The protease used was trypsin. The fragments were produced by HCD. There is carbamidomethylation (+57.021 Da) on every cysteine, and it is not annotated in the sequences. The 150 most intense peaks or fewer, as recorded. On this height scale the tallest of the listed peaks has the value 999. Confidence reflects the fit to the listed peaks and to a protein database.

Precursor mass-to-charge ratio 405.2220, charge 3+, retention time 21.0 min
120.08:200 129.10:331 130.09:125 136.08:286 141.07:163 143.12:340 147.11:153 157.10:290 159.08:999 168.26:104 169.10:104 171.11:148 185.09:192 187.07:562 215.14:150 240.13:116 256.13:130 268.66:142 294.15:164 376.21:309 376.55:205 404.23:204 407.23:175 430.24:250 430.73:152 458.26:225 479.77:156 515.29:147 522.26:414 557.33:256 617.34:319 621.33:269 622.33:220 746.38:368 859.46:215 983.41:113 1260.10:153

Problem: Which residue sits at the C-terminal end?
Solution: It is lysine (K).

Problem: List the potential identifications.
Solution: SPAVLEAERGGK
Certainty: 99%
Other contenders: none found

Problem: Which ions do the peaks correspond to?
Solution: 129.10 y1-H2O+, 130.09 y1-NH3+, 147.11 y1+, 157.10 a2+, 185.09 b2+, 256.13 b3+, 376.21 y11+++, 376.55 y11+++ iso1, 430.24 y8++, 430.73 y8++ iso1, 479.77 y9++, 515.29 y10++, 617.34 y6+, 746.38 y7+, 859.46 y8+